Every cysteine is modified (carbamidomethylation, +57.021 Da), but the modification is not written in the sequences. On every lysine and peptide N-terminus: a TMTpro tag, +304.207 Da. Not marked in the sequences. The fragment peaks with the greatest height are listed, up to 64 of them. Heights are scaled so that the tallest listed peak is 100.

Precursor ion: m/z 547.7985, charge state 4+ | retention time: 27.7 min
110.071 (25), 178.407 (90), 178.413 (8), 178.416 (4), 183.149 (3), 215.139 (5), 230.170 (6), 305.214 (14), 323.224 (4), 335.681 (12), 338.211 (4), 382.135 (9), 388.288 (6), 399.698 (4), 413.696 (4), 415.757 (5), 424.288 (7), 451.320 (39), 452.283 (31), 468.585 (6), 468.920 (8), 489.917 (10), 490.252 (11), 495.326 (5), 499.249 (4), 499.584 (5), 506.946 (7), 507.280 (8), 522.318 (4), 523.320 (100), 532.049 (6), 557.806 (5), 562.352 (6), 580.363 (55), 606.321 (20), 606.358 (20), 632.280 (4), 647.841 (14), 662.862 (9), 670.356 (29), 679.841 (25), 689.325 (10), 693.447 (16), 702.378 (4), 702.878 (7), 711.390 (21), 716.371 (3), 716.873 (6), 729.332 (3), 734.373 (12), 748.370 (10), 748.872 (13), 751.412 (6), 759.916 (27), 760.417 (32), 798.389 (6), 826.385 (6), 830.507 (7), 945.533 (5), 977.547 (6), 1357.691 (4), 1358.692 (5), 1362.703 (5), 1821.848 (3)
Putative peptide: FAM[+15.9949]PPIHEDHLEK (almost certain)
Modifications: oxidation on M3; Calculated monoisotopic mass: 2187.1644 Da; Error: +0.2 ppm; Bond coverage: 12 of 12; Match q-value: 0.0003; Protein: Beta/gamma crystallin domain-containing protein 1 (CRYBG1, Q9Y4K1); Termini: one end was not made by the enzyme
Peaks accounted for: H immonium = 110.071; whole tag = 305.214; internal HED = 382.135; y4^2 = 415.757; a1 = 424.288; y1 = 451.320; b1 = 452.283; a2 = 495.326; b10^3 = 499.249; b10^3 iso1 = 499.584; y10^3 = 506.946; y10^3 iso1 = 507.280; b2 = 523.320; b7^2 = 557.806; y2-H2O = 562.352; y2 = 580.363; y7^2 = 606.321; b3-CH4SO = 606.358; y8^2 = 662.862; b3 = 670.356; b9^2 = 679.841; internal PPIHED = 689.325; y3 = 693.447; y9-H2O^2 = 702.378; y9-NH3^2 = 702.878; y9^2 = 711.390; internal PIHEDH = 729.332; b10^2 = 748.370; b10^2 iso1 = 748.872; y10^2 = 759.916; y10^2 iso1 = 760.417; y4 = 830.507; y5 = 945.533; b6 = 977.547

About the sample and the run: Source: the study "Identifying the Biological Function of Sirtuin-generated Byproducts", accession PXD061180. In terms of species, the sample is from Homo sapiens. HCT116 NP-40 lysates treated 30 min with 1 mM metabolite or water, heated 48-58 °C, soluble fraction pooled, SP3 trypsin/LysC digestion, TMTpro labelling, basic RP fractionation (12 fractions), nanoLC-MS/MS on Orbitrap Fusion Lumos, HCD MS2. Recorded for this sample: strain: HCT116; material: cell lysate; extract: soluble fraction after 48-58 °C heat gradient; multiplexed treatments: water control, O-acetyl-ADP-ribose, ADP-ribose, nicotinamide, NAD, AMP (1 mM each). Protease for the digest: trypsin. MS instrument: Orbitrap Fusion Lumos | fragmentation: HCD.